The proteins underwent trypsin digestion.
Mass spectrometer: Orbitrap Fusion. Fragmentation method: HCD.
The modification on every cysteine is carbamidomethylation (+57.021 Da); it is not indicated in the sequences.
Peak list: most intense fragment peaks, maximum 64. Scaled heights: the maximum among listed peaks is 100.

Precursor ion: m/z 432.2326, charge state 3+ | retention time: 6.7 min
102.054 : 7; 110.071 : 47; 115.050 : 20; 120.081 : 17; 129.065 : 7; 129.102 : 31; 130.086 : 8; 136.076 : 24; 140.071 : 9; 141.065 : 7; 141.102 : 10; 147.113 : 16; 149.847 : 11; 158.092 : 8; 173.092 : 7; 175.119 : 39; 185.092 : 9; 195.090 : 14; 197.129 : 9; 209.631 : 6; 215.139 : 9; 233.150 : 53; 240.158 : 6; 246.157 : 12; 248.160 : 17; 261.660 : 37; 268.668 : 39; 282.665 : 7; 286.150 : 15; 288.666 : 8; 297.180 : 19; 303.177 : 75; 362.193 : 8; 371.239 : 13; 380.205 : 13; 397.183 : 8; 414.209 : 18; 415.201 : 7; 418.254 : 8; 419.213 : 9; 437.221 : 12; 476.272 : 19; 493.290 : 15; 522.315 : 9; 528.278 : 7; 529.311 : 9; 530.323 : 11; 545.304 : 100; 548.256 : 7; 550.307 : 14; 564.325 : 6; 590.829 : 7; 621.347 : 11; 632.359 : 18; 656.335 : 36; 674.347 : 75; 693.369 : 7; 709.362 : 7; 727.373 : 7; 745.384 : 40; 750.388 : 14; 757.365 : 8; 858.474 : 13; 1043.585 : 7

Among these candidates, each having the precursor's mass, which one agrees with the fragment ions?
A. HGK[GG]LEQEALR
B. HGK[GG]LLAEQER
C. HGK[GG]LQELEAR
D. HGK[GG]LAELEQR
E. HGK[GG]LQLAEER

The answer is D, HGK[GG]LAELEQR.

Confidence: 0.99
Peak labels:
mz,ion
102.054,imm E
110.071,imm H
158.092,y1-NH3
175.119,y1
195.090,b2
286.150,y2-NH3
303.177,y2
414.209,y3-H2O
419.213,b3-H2O
437.221,b3
522.315,a4
528.278,y4-NH3
545.304,y4
550.307,b4
621.347,b5
656.335,y5-H2O
674.347,y5
727.373,y6-H2O
745.384,y6
750.388,b6
858.474,y7